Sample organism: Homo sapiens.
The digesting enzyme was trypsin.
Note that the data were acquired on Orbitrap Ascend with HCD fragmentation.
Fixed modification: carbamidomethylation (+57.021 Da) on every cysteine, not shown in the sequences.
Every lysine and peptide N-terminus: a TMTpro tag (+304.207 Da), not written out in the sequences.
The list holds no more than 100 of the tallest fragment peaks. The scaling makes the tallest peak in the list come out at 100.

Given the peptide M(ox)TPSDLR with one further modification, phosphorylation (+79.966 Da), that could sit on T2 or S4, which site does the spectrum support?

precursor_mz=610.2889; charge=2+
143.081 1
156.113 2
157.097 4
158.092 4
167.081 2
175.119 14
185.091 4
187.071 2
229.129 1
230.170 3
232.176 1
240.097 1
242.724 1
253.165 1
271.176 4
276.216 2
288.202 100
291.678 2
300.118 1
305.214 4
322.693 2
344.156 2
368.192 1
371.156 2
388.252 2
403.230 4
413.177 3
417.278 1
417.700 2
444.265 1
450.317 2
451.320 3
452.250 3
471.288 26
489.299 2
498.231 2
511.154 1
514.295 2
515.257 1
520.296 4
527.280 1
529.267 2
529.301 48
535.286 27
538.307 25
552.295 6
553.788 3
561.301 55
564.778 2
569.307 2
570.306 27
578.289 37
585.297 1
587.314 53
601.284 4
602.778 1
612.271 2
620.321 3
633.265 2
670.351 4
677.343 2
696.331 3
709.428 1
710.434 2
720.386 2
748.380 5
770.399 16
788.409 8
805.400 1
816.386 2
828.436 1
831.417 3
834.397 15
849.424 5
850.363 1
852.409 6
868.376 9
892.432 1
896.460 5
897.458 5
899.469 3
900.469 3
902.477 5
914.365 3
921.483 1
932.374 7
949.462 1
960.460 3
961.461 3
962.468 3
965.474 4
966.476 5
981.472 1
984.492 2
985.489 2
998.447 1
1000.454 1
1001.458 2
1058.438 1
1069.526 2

The modification lies on T2, hence M(ox)T(ph)PSDLR. A fit to y5 at 587.314 and b2 at 633.265 is obtained with T2 and not with S4.

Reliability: confident
Peaks accounted for: internal-PS-28 (157.097), y1-17 (158.092), internal-PS-18 (167.081), y1 (175.119), internal-PS (185.091), y2-17 (271.176), y2 (288.202), internal-PSD (300.118), whole tag (305.214), y3 (403.230), b1 (452.250), b2-98 (535.286), precursor-98^2+ (561.301), y5-18 (569.307), precursor-64^2+ (578.289), y5 (587.314), precursor-18^2+ (601.284), b2 (633.265), y6-98 (670.351), b5-98 (834.397), b5-64 (868.376), b5-18 (914.365), b5 (932.374)